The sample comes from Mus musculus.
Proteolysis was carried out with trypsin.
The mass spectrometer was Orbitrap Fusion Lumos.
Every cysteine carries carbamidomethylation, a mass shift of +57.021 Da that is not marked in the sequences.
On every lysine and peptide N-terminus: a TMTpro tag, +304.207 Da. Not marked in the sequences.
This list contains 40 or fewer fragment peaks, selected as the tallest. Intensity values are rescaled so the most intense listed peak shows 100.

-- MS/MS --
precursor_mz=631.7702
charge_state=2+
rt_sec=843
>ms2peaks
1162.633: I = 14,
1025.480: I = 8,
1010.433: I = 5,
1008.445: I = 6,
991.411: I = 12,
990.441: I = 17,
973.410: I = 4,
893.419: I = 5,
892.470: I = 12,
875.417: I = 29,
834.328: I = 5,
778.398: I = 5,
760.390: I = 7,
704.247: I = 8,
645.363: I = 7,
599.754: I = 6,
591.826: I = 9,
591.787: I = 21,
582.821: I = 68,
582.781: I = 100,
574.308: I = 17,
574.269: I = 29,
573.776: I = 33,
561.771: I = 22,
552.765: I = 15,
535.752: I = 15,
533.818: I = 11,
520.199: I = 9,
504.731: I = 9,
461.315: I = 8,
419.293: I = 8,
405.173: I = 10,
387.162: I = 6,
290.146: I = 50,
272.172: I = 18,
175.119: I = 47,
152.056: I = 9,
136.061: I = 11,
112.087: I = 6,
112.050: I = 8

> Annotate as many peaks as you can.
175.119: y1 +R
290.146: y2 +D
405.173: y3 +D
520.199: y4 +D
461.315: b1 +R
387.162: y3-H2O
704.247: y6-H3PO4
645.363: b3-H3PO4
760.390: b4-H3PO4
875.417: b5-H3PO4
990.441: b6-H3PO4
582.781: parent-H3PO4++
112.087: Imm-R-NH3

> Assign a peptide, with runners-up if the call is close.
RS[+79.9663]DDDDR
P(correct): 0.99
Runners-up: none found

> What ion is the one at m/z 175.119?
The signal at m/z 175.119 corresponds to y1, namely the last residue (R), charge 1+.

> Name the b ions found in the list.
b1.

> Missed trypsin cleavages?
1: after R1.